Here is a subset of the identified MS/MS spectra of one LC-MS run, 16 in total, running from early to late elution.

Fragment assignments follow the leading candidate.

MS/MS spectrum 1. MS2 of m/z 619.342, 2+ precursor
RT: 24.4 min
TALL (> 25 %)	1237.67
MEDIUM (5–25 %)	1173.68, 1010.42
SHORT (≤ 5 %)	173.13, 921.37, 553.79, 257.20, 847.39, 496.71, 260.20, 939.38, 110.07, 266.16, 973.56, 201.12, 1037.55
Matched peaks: 110.07 imm. H, 173.13 a2, 201.12 b2, 260.20 y2, 553.79 b9++, 973.56 y8-CH4SO, 1037.55 y8, 1237.67 precursor
Possible peptides: {"SLM[Oxidation]DIHHKKL": "good"}
Elemental formula: C54H92N16O15S; Bonds covered: 3 of 9; Residues the ladder does not order: S1-L2, M3-K8

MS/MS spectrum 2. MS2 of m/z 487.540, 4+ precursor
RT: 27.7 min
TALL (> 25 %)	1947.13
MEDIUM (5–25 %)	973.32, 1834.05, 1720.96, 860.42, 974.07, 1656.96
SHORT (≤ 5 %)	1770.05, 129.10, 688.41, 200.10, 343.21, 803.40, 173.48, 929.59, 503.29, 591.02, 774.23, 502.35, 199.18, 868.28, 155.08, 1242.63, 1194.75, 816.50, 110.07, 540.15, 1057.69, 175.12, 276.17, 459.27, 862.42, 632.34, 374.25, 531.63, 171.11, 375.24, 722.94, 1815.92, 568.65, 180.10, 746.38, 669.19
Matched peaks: 110.07 imm. H, 129.10 y1-H2O, 199.18 a2, 374.25 y3, 459.27 y15++++, 502.35 y4, 688.41 y6, 722.94 y12++, 816.50 y7, 929.59 y8, 974.07 precursor++, 1057.69 y9, 1194.75 y10, 1656.96 y14-CH4SO, 1720.96 y14, 1770.05 y15-CH4SO, 1834.05 y15, 1947.13 precursor
Possible peptides: {"ILM[Oxidation]EHIHKLKADKARK": "firm"}
Elemental formula: C86H151N27O22S; Bonds covered: 10 of 15; Residues the ladder does not order: M3-E4, H5-I6, A11-D12, A14-K16

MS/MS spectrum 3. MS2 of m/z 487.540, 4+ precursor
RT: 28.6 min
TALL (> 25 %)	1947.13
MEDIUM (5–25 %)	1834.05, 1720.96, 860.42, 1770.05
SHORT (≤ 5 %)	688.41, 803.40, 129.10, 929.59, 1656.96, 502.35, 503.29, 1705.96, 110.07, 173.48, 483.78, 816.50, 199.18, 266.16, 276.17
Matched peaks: 110.07 imm. H, 129.10 y1-H2O, 199.18 a2, 502.35 y4, 688.41 y6, 816.50 y7, 929.59 y8, 1656.96 y14-CH4SO, 1720.96 y14, 1770.05 y15-CH4SO, 1834.05 y15, 1947.13 precursor
Possible peptides: {"ILM[Oxidation]EHIHKLKADKARK": "good"}
Elemental formula: C86H151N27O22S; Bonds covered: 6 of 15; Residues the ladder does not order: M3-K8, A11-D12, K13-K16

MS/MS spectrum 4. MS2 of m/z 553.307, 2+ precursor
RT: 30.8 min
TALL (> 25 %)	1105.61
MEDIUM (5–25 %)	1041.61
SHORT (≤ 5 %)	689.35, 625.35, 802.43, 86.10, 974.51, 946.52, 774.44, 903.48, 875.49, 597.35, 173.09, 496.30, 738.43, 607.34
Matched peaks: 86.10 imm. L/I, 689.35 b5, 802.43 b6, 903.48 b7, 974.51 b8
Possible peptides: {"RM[Oxidation]QKEITAL": "good"}
Elemental formula: C46H84N14O15S; Bonds covered: 4 of 8; Residues the ladder does not order: R1-E5

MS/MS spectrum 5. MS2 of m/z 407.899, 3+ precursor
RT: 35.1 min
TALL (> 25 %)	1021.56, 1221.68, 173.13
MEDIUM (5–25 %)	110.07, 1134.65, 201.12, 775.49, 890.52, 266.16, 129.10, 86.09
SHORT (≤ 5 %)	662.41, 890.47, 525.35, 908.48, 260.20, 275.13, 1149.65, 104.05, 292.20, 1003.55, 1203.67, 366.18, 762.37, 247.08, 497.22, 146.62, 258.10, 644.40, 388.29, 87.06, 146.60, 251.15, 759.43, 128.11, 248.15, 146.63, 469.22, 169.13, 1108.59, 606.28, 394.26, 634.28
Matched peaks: 104.05 imm. M, 110.07 imm. H, 173.13 a2, 201.12 b2, 247.08 int. MD, 251.15 int. IH, 260.20 y2, 266.16 int. HK, 275.13 int. HH, 366.18 int. DIH, 388.29 y3, 394.26 int. HKK, 497.22 int. MDIH, 525.35 y4, 662.41 y5, 775.49 y6, 890.52 y7, 1003.55 y8-H2O, 1021.56 y8, 1134.65 y9, 1221.68 precursor
Possible peptides: {"SLMDIHHKKL": "firm"}
Elemental formula: C54H92N16O14S; Bonds covered: 8 of 9; Residues the ladder does not order: K9-L10

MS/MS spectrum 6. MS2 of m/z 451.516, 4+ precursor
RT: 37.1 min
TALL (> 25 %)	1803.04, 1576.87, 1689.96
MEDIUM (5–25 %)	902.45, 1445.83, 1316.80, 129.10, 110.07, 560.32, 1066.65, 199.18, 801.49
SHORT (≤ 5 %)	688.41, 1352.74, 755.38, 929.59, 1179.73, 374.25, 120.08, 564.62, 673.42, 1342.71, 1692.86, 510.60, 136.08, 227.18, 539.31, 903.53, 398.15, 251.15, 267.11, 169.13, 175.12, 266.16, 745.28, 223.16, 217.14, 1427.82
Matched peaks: 110.07 imm. H, 175.12 y1, 199.18 a2, 223.16 int. HI-CO, 227.18 b2, 251.15 int. HI, 266.16 int. HK, 267.11 int. EH, 374.25 y3, 398.15 int. MEH, 560.32 y5, 688.41 y6, 801.49 y7, 929.59 y8, 1066.65 y9, 1179.73 y10, 1316.80 y11, 1427.82 y12-H2O, 1445.83 y12, 1576.87 y13, 1689.96 y14, 1803.04 precursor
Possible peptides: {"ILMEHIHKLKADKAR": "firm"}
Elemental formula: C80H139N25O20S; Bonds covered: 12 of 14; Residues the ladder does not order: A11-D12, K13-A14

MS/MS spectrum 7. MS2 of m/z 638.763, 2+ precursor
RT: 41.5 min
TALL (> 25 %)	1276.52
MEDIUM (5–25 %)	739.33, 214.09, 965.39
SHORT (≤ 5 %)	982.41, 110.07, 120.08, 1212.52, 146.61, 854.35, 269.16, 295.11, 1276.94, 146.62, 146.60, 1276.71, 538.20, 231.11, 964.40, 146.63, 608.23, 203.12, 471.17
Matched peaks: 110.07 imm. H, 120.08 imm. F, 231.11 b2-CH4SO, 269.16 y2, 295.11 b2, 471.17 int. PDEE, 538.20 b4, 608.23 int. PDEEH, 739.33 y6, 854.35 y7, 964.40 y8-H2O, 965.39 y8-NH3, 982.41 y8, 1276.52 precursor
Possible peptides: {"FM[Oxidation]QDPDEEHL": "good"}
Elemental formula: C54H77N13O21S; Bonds covered: 4 of 9; Residues the ladder does not order: F1-M2, P5-E8, H9-L10

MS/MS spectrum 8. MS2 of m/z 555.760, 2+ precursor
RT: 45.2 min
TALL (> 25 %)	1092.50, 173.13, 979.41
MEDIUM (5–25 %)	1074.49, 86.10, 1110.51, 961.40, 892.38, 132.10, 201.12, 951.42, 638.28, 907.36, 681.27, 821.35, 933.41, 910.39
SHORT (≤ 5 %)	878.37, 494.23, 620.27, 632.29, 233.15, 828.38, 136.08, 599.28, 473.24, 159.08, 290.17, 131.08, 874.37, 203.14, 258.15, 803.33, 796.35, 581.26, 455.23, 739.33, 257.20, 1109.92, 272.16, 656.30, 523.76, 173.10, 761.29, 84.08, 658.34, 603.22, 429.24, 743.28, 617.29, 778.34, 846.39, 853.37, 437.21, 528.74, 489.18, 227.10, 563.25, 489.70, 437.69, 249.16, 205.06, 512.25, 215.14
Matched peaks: 86.10 imm. L/I, 131.08 int. GT-CO, 132.10 y1, 159.08 int. GT, 173.13 a2, 201.12 b2, 205.06 int. GM[Oxidation], 215.14 y2-H2O, 233.15 y2, 258.15 b3, 272.16 y3-H2O, 290.17 y3, 455.23 b6-H2O, 473.24 b6, 494.23 y5, 512.25 b7-H2O, 523.76 precursor-CH4SO++, 563.25 y6-H2O, 581.26 y6, 599.28 b8-H2O, 617.29 b8, 620.27 y7-H2O, 638.28 y7, 656.30 b9-H2O, 739.33 y8, 778.34 y9-H2O, 796.35 y9, 803.33 b10-H2O, 821.35 b10, 846.39 y11-CH4SO, 853.37 y10, 878.37 b11, 892.38 y11-H2O, 910.39 y11, 951.42 a12, 961.40 b12-H2O, 979.41 b12, 1110.51 precursor
Possible peptides: {"SLGGGTGSGM[Oxidation]GTL": "firm"}
Elemental formula: C43H75N13O19S; Bonds covered: 10 of 12; Residues the ladder does not order: S1-L2, G9-M10

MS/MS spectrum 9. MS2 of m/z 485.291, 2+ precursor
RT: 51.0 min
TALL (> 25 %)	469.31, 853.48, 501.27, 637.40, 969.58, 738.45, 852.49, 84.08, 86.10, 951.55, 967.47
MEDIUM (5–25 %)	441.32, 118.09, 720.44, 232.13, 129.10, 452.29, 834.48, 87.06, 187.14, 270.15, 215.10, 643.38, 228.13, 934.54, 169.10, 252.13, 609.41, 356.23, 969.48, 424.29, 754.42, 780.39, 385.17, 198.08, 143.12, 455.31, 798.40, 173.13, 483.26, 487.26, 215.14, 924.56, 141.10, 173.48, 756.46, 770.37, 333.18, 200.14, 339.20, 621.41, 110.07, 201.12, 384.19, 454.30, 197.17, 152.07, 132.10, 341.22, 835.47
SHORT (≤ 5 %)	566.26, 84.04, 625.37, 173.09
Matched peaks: 84.08 imm. K-NH3, 86.10 imm. L/I, 87.06 imm. N, 118.09 y1, 141.10 int. PA-CO, 169.10 int. PA, 173.09 int. AT, 200.14 int. LN-CO, 215.10 y2-NH3, 228.13 int. LN, 232.13 y2, 252.13 int. PAT-H2O, 270.15 int. PAT, 333.18 y3, 339.20 b3-NH3, 341.22 int. LNI, 356.23 b3, 384.19 int. PATN, 441.32 a4, 452.29 b4-NH3, 469.31 b4, 483.26 y5-H2O, 501.27 y5, 609.41 a6, 637.40 b6, 720.44 b7-H2O, 738.45 b7, 834.48 b8-H2O, 835.47 b8-NH3, 852.49 b8, 969.58 precursor
Possible peptides: {"KLNIPATNV": "firm"}
Elemental formula: C43H76N12O13; Bonds covered: 5 of 8; Residues the ladder does not order: K1-N3, P5-A6

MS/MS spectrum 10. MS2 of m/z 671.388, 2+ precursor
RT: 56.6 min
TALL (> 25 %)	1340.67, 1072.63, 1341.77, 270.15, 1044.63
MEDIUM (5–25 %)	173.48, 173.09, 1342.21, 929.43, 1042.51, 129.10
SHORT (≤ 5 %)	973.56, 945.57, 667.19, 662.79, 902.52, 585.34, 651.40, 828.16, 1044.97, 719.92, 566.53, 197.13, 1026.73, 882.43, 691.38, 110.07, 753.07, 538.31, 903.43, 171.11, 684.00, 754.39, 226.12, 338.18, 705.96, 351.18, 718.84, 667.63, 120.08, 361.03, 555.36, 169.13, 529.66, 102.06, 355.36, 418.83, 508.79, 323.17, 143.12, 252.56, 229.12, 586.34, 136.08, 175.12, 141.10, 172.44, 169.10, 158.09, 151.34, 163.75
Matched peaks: 143.12 a2, 171.11 b2, 173.09 y2, 226.12 int. PGA, 270.15 y3, 323.17 int. PPGA, 538.31 b5, 585.34 b12++, 586.34 y12++, 651.40 b6, 691.38 y8, 902.52 b9, 945.57 a10, 973.56 b10, 1044.63 a11, 1072.63 b11, 1341.77 precursor
Possible peptides: {"GLPNRLPPGAVPPG": "firm"}
Elemental formula: C61H100N18O16; Bonds covered: 7 of 13; Residues the ladder does not order: G1-L2, P3-R5, P7-G9, P13-G14

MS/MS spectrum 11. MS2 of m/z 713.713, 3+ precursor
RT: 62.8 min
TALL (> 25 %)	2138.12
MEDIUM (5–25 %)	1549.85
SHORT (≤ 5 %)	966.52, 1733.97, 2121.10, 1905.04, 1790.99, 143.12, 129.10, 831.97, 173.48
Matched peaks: 143.12 a2, 831.97 b15++, 1549.85 b14, 1733.97 b16, 1790.99 b17, 1905.04 b18
Possible peptides: {"AVEKGVPLYRHIADLAGNSE": "good"}
Elemental formula: C94H151N27O30; Bonds covered: 5 of 19; Residues the ladder does not order: A1-D14, S19-E20

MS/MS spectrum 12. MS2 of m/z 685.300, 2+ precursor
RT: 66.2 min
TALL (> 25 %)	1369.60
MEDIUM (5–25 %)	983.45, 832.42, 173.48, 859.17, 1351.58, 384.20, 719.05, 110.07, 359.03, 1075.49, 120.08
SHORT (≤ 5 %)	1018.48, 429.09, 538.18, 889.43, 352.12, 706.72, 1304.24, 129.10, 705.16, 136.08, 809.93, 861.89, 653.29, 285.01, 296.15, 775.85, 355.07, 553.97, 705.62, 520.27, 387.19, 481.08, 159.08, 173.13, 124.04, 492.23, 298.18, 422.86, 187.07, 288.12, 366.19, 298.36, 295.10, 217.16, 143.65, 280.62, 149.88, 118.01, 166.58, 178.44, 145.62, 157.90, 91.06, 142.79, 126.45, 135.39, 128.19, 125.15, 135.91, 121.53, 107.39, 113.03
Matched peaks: 110.07 imm. H, 120.08 imm. F, 136.08 imm. Y, 288.12 y3-CH4SO, 295.10 y2, 352.12 y3, 366.19 b3-H2O, 384.20 b3, 538.18 y5, 832.42 b6, 889.43 b7, 1018.48 b8, 1075.49 b9
Possible peptides: {"FVHWYVGEGM[Oxidation]E": "good"}
Elemental formula: C64H84N14O18S; Bonds covered: 5 of 10; Residues the ladder does not order: F1-H3, W4-V6, M10-E11

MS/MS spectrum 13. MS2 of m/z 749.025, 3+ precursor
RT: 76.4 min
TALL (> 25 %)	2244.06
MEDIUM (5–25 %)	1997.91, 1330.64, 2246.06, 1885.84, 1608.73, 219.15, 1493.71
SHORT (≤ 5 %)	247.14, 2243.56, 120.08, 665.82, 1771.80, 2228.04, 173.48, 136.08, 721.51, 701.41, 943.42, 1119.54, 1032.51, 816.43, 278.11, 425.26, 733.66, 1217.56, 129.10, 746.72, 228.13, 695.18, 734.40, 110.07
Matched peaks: 110.07 imm. H, 120.08 imm. F, 136.08 imm. Y, 219.15 a2, 247.14 b2, 425.26 y3, 665.82 y11++, 701.41 y5, 816.43 y6, 943.42 y15++, 1032.51 y8, 1119.54 y9, 1330.64 y11, 1493.71 y12, 1608.73 y13, 1771.80 y14, 1885.84 y15
Possible peptides: {"FVINYDYPNSSEDYIHRI": "firm"}
Elemental formula: C103H145N25O32; Bonds covered: 11 of 17; Residues the ladder does not order: F1-V2, P8-N9, S11-E12, Y14-I15, H16-I18

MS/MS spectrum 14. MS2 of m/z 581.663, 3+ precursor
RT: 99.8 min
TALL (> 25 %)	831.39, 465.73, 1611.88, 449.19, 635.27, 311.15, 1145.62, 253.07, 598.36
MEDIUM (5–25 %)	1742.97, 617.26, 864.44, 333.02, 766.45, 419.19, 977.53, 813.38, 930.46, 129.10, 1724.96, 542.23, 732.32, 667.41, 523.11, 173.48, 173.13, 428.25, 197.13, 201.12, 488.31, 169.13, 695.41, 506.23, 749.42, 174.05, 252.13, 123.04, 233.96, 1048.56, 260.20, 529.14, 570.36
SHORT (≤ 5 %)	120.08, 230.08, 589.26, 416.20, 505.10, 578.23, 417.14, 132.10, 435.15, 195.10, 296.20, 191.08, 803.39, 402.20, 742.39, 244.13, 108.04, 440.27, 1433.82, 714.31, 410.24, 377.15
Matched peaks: 120.08 imm. F, 132.10 y1, 260.20 y2, 377.15 int. DNF, 410.24 b4-H2O, 428.25 b4, 440.27 b9++, 488.31 y4, 570.36 a6, 598.36 b6, 667.41 a7, 695.41 b7, 742.39 b14++, 749.42 y6, 766.45 b8, 864.44 y7, 977.53 y8, 1048.56 y9, 1145.62 y10, 1611.88 b15, 1742.97 precursor
Possible peptides: {"GLKEGIPALDNFLDKL": "firm"}
Elemental formula: C80H131N19O24; Bonds covered: 9 of 15; Residues the ladder does not order: G1-E4, G5-I6, N11-F12, L13-D14

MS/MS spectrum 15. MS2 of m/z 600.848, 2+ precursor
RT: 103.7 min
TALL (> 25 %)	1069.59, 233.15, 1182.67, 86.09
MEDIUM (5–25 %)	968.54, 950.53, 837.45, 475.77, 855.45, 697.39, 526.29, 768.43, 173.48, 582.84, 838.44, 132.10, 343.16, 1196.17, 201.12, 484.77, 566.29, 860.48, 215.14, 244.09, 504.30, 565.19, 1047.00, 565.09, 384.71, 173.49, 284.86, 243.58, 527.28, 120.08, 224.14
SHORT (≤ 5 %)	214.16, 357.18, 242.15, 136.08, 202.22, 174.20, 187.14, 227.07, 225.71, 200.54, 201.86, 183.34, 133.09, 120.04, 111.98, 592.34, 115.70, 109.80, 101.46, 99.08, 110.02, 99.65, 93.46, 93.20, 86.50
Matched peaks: 86.09 imm. L/I, 132.10 y1, 201.12 int. SL, 214.16 a2, 215.14 y2-H2O, 224.14 b2-H2O, 233.15 y2, 242.15 b2, 244.09 int. QD, 343.16 int. VQD, 357.18 int. QDI, 504.30 y5, 566.29 b5-H2O, 697.39 b6, 768.43 b7, 837.45 b8-H2O, 838.44 b8-NH3, 855.45 b8, 860.48 y8, 950.53 b9-H2O, 968.54 b9, 1069.59 b10
Possible peptides: {"QLVQDIASLTL": "firm"}
Elemental formula: C53H93N13O18; Bonds covered: 7 of 10; Residues the ladder does not order: Q1-L2, Q4-I6

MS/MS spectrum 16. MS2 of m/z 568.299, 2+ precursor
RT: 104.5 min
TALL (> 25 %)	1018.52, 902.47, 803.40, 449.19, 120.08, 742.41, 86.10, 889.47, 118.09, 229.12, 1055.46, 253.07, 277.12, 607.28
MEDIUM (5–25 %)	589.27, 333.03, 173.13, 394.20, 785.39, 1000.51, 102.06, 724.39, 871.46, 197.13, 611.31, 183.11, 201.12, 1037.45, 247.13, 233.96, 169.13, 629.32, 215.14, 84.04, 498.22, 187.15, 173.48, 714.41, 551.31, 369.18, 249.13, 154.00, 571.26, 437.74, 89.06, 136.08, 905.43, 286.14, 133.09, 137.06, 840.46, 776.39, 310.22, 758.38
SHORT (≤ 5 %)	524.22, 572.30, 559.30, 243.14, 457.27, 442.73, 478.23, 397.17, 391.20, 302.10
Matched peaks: 84.04 imm. E-H2O, 86.10 imm. L/I, 102.06 imm. E, 118.09 y1, 120.08 imm. F, 187.15 a2, 197.13 b2-H2O, 215.14 b2, 229.12 y2-H2O, 243.14 int. IE, 247.13 y2, 249.13 int. FE-CO, 277.12 int. FE, 286.14 int. DGI, 302.10 int. EDG, 310.22 b3-H2O, 394.20 y3, 457.27 b4, 559.30 precursor-H2O++, 572.30 b5, 611.31 b6-H2O, 629.32 b6, 714.41 a7, 724.39 b7-H2O, 742.41 b7, 871.46 b8-H2O, 889.47 b8, 1000.51 b9-H2O, 1018.52 b9
Possible peptides: {"LTIEDGIFEV": "firm"}
Elemental formula: C52H82N10O18; Bonds covered: 7 of 9; Residues the ladder does not order: L1-T2, I3-E4

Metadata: Organism: Homo sapiens. Recorded for this sample: run type: fraction series; strain: SK-N-MC expressing HLA-A*02:01; material: cells; health: Ewing sarcoma; treatment: untreated; extract: HLA class I peptides (bb7.2 immunoprecipitation); fraction: 7. No protease digestion was performed before the peptides were measured. Instrument = Orbitrap Fusion.